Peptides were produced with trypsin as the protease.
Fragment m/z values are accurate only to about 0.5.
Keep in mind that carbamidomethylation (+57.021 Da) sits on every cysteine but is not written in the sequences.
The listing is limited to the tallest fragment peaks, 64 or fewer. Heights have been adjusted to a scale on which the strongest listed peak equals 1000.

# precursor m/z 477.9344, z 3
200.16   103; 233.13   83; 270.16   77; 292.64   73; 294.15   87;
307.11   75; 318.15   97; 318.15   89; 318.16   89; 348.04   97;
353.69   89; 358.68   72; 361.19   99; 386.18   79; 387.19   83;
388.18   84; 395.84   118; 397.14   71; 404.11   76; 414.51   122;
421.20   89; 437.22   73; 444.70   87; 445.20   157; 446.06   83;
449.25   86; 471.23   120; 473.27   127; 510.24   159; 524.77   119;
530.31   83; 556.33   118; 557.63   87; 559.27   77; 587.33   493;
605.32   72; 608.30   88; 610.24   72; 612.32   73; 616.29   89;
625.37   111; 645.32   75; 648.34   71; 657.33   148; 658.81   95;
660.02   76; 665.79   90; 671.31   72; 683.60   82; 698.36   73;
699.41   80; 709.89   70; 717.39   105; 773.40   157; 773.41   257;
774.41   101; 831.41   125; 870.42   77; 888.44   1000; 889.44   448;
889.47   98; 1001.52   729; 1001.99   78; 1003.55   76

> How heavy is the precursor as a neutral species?
1430.781 Da, obtained as 3 × (m/z − 1.00728).

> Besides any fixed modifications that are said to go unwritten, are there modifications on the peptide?
Yes, as follows: a diglycine remnant of ubiquitin on K10.

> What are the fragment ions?
530.31: y3 +K[+114.0429]LR | 587.33: y4 +G | 294.15: y4(2+) | 773.41: y6 +GE | 387.19: y6(2+) | 888.44: y7 +D | 445.20: y7(2+) | 1001.52: y8 +I | 318.15: b3 +GLF | 270.16: y2-H2O | 699.41: y5-NH3 | 870.42: y7-H2O | 774.41: y6 13C | 889.44: y7 13C

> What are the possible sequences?
1. GLFIIDGEGK[+114.0429]LR [0.99]

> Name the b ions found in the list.
b3.

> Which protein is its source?
thioredoxin-dependent peroxiredoxin (prx1, W8VZ53), residues 125 to 136.